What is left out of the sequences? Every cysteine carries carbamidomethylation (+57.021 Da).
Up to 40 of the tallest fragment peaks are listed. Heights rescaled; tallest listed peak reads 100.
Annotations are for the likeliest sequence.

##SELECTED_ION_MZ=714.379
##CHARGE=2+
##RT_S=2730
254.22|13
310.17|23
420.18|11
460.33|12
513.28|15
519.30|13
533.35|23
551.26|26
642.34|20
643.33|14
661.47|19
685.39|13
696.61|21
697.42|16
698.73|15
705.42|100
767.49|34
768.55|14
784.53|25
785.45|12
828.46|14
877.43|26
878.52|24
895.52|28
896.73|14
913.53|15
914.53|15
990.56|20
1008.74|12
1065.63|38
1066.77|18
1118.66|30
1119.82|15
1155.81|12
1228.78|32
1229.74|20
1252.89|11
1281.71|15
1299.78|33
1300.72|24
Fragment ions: y2 (310.17) | y4 (551.26) | b6 (661.47) | p-H2O++ (705.42) | y6 (767.49) | y6 iso1 (768.55) | b8 (877.43) | y7 (895.52) | b9 (990.56) | y8 (1008.74) | y9 (1065.63) | y9 iso1 (1066.77) | b10 (1118.66) | b10 iso1 (1119.82) | y10 (1228.78) | y10 iso1 (1229.74) | b11 (1281.71) | y11 (1299.78) | y11 iso1 (1300.72)
Top hit: KAYGLQSELQYK (firm)
Modifications: none | Molecular formula: C65H102N16O20 | Theoretical neutral mass: 1426.7456 Da | Share of listed intensity explained: 62% | Bond coverage: 10 of 11 | From protein: Nebulin-related-anchoring protein (Nrap, Q80XB4) | Location: 670-681 | Species: Mus musculus | Measured neutral mass: 1426.743 Da | Order not shown by the fragments: S7-E8

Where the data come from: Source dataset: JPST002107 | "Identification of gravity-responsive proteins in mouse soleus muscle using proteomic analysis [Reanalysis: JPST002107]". Source organism: Mus musculus. The protease here was trypsin. Spectra were recorded on LTQ Orbitrap Elite using CID fragmentation. MS2 resolution: low (0.5 m/z tolerance).